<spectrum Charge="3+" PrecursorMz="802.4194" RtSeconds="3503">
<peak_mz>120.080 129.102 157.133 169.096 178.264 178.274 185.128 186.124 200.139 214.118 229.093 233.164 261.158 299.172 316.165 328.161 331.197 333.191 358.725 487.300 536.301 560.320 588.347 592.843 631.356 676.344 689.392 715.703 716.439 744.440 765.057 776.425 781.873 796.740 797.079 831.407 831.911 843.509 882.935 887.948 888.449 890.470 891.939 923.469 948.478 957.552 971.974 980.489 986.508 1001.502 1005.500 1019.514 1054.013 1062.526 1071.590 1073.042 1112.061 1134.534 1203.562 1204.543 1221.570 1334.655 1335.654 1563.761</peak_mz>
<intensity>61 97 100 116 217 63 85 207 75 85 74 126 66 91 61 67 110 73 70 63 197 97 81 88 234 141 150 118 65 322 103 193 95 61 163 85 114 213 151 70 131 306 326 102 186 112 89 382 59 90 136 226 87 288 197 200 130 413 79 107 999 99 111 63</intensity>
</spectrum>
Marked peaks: 1221.570 y11+, 1134.534 y10+, 980.489 y18++, 744.440 b6+, 890.470 y8+, 631.356 b5+, 1019.514 y9+, 843.509 b7+, 186.124 int(VN-CO), 1073.042 y19++, 536.301 b9++, 1071.590 b9+, 776.425 y7+, 797.079 precursor-NH3+++ iso1, 689.392 y6+, 888.449 y16++ iso1, 233.164 a2+, 715.703 y19+++, 831.911 y15++ iso1, 957.552 b8+, 1335.654 y12+ iso1, 331.197 y3+, 1204.543 y11-NH3+, 923.469 y17++, 157.133 int(AI-CO), 1334.655 y12+, 129.102 y1-H2O+, 560.320 b4+, 781.873 y14++, 299.172 int(NAI), 1001.502 y9-H2O+, 971.974 y18-NH3++, 592.843 b10++, 185.128 int(AI), 214.118 int(VN), 831.407 y15++, 588.347 y5+, 1203.562 y11-H2O+, 229.093 int(NN), 333.191 int(FK(cam)), 887.948 y16++, 328.161 int(VNN), 261.158 b2+, 487.300 y4+, 120.080 F immonium, 796.740 precursor-NH3+++
Interpretation: LFK(cam)NAIVNNLSDENSTTRPSK (90%)
Theoretical neutral mass: 2404.2347 Da
Matched intensity: 76%
Bonds covered: 17 of 20
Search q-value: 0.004
Source protein: Shugoshin (SGO1, Q08490)
Residues: 508-528

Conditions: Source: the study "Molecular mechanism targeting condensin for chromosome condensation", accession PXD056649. Taxon: Saccharomyces cerevisiae. Purified proteins crosslinked with BS3 (or EDC/NHS), resolved by SDS-PAGE, bands reduced, alkylated, digested with GluC plus trypsin or trypsin only; EASY-Spray 50 cm C18 nanoLC, Orbitrap Fusion Lumos, high/high MS and MS2 in Orbitrap. Sample conditions: material: recombinant Sgo1 (350-590) with Ycg1 (6-932, delta 499-555)-Brn1 (384-529); treatment: BS3 crosslinking; extract: gel band, trypsin digest. Digestion enzyme: trypsin. MS used: Orbitrap Fusion Lumos.